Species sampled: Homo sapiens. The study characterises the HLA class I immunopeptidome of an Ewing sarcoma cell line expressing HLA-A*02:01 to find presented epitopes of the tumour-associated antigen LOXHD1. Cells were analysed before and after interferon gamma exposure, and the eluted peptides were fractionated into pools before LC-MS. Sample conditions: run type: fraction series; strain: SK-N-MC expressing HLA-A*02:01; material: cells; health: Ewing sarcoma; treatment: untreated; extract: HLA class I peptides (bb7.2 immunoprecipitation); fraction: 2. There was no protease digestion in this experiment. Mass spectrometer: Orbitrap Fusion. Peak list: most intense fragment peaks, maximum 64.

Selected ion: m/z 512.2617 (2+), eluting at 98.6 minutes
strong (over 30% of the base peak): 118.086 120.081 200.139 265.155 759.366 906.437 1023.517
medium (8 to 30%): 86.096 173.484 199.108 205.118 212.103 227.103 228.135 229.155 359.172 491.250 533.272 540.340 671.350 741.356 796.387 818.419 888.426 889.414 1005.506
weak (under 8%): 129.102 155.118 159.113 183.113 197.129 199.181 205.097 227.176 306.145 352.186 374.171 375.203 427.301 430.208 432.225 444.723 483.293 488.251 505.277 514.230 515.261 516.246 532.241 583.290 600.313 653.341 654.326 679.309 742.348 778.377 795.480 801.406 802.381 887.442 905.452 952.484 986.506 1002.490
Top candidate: NIFGTPEFV (prob. 99%)
Modified residues: none; Formula: C49H70N10O14; Calculated mass: 1022.5073 Da; Mass error: +1.5 ppm; Neutral mass: 1022.509 Da
Marked peaks: y1+ 118.086; y2+ 265.155; y4+ 491.250; y7+ 796.387; b2+ 228.135; b3+ 375.203; b4+ 432.225; b5+ 533.272; b7+ 759.366; b8+ 906.437; y7-H2O+ 778.377; b5-H2O+ 515.261; b5-NH3+ 516.246; b7-H2O+ 741.356; b7-NH3+ 742.348; b8-H2O+ 888.426; b8-NH3+ 889.414; a2+ 200.139; a5+ 505.277; prec+ 1023.517; TP internal 199.108; FG internal 205.097; PE internal 227.103; FGT internal 306.145; PEF internal 374.171; imm(L/I) 86.096; imm(F) 120.081